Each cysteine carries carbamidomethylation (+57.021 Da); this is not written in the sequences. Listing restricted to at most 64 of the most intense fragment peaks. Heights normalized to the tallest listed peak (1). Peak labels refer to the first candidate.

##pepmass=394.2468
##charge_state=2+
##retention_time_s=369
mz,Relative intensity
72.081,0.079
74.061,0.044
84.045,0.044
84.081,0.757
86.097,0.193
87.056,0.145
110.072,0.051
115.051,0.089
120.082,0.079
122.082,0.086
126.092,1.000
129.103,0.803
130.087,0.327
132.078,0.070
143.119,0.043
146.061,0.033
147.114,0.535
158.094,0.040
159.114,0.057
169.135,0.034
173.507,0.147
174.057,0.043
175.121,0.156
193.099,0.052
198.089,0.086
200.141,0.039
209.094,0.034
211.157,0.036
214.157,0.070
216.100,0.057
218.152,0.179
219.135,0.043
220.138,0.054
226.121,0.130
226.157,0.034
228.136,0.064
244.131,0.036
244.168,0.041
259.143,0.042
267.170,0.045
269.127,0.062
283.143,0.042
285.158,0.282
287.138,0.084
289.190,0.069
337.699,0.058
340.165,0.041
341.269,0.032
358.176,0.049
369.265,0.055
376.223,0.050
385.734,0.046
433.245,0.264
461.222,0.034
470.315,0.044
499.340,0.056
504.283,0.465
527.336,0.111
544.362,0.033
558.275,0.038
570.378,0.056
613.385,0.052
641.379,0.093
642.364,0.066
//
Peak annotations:
ion	m/z
y1	147.11
b3	369.27
b4	470.32
b5	527.34
b6	641.38
y1-H2O	129.10
y1-NH3	130.09
y2-NH3	244.13
a3	341.27
a5	499.34
a6	613.39
precursor-NH3++	385.73
imm. V	72.08
imm. T	74.06
imm. K-NH3	84.08
imm. L/I	86.10
imm. N	87.06
ID: RVITGNK
Posterior probability: 90%
PTMs: none
Theoretical neutral mass: 786.4712 Da
Error: +10.0 ppm
Share of listed intensity explained: 42%
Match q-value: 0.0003
Measured neutral mass: 786.479 Da
Termini: one end was not made by the enzyme
Stretches of unproven order: R1-I3

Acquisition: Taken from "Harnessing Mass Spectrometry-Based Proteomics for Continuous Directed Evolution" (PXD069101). The sample is from Saccharomyces cerevisiae. Yeast OrthoRep populations carrying the Arabidopsis methionine synthases AtMS1 or AtMS2 were continuously evolved under rising selenomethionine in methionine-free medium. Label-free untargeted proteomics compared evolved with unevolved (starter) populations of each enzyme to assess target enzyme abundance and host methionine metabolic adaptation. Sample conditions: method: nano C18 LC, Orbitrap Fusion DDA, label-free. Proteins were digested with trypsin. Fragmentation mode: HCD.